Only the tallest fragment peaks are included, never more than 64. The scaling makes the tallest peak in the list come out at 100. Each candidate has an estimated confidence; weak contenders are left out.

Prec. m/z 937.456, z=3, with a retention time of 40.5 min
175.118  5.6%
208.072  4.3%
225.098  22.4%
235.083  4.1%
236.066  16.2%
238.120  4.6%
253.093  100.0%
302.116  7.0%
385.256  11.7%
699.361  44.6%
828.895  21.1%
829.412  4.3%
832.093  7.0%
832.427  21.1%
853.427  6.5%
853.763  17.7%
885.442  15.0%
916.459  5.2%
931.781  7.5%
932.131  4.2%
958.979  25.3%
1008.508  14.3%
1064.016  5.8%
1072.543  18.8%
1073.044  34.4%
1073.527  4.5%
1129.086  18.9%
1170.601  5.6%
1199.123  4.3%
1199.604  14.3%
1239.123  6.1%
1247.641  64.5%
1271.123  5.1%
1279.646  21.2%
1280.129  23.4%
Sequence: DHPGM[+15.9949]IQVFLGSDGVRDVENNELPR [strong, 90%]
Mods: oxidation on M5
Backbone bonds with an ion: 10 of 24
Peak assignments: 253.093 is b2; 1247.641 is y23-CH4SO++; 699.361 is y12++; 1073.044 is y19++ isotope; 958.979 is y17++; 225.098 is a2; 1279.646 is y23++; 828.895 is y15++; 1129.086 is y20++; 1072.543 is y19++; 885.442 is y16++; 1008.508 is y18++; 385.256 is y3; 931.781 is parent-NH3+++; 302.116 is internal PGM[+15.9949]; 853.427 is y7-H2O; 1064.016 is y19-NH3++; 175.118 is y1; 1271.123 is y23-NH3++; 235.083 is b2-H2O

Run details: Source organism: Arabidopsis thaliana. Recorded for this sample: material: seedlings; genotype: expressing LTi6b-GFP; treatment: control bait LTi6b-GFP; time: 10 days old; extract: GFP-Trap immunoprecipitation, on-bead trypsin digest. Protein digestion was performed with trypsin. The peptide ions were fragmented by HCD; the mass spectrometer was Q Exactive.